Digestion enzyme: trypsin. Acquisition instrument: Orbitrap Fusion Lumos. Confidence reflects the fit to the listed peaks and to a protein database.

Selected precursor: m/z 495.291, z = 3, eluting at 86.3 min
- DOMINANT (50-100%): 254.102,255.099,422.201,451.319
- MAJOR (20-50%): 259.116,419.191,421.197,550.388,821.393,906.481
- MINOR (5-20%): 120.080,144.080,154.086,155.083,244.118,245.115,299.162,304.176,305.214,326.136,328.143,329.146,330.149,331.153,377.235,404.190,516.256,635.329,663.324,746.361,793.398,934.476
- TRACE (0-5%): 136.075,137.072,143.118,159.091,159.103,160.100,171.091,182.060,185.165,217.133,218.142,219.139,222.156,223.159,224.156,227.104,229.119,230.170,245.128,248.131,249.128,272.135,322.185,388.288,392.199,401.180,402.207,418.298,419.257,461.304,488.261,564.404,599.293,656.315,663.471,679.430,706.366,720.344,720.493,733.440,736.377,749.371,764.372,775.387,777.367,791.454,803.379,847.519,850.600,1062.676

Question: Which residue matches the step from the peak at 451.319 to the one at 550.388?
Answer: Delta = 99.069; match: valine (V) (residue mass 99.068).

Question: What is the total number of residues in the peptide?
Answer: It has 10 residues.

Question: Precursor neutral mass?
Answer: The neutral mass is 1482.851 Da, from (m/z − 1.00728) × 3.

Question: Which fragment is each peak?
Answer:
- immonium F, 120.08
- b2, 272.14
- tag ion, 305.21
- PFF internal, 392.20
- y1, 451.32
- a4, 488.26
- b4, 516.26
- y2, 550.39
- a5, 635.33
- b5, 663.32
- y3, 663.47
- y4, 720.49
- a6, 736.38
- b6-H2O, 746.36
- b6, 764.37
- a7, 793.40
- b7-H2O, 803.38
- b7, 821.39
- a8, 906.48
- b8, 934.48

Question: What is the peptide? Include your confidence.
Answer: DRPFFTGLVK[TMTpro]
Estimated confidence: 99%

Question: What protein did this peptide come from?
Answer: Nucleoside diphosphate kinase A (Nme1, P15532), residues 57 to 66; number of other genes with the same peptide: 1.

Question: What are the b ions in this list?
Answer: b2, b4, b5, b6, b7 and b8.